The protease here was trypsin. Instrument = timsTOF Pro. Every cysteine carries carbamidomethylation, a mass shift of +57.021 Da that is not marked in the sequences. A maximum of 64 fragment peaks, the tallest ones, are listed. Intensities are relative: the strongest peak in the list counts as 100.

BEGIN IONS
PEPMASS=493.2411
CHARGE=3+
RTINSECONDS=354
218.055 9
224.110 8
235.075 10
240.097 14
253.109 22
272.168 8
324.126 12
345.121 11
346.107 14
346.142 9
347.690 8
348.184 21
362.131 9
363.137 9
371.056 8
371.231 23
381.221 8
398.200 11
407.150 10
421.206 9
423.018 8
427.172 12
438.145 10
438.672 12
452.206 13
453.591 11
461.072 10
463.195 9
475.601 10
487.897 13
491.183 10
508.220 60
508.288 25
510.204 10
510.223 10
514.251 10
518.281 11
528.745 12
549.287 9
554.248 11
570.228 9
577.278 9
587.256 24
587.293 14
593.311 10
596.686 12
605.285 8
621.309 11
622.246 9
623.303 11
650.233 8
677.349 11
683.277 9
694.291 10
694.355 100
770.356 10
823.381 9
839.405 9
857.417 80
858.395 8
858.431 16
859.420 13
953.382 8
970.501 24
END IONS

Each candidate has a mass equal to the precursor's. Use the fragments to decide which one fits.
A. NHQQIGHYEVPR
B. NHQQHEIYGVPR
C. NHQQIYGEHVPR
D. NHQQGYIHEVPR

C; NHQQIYGEHVPR. b and y ions matched to peaks: 6 for A, 4 for B, 9 for C and 5 for D.

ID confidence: 0.99
Peaks accounted for:
224.110 a2
272.168 y2
324.126 internal GEH
347.690 y6^2
363.137 b3-NH3
371.231 y3
421.206 b7^2
508.220 b4
508.288 y4
554.248 b9^2
593.311 a5
621.309 b5
694.355 y6
823.381 b7-H2O
839.405 y7-H2O
857.417 y7
970.501 y8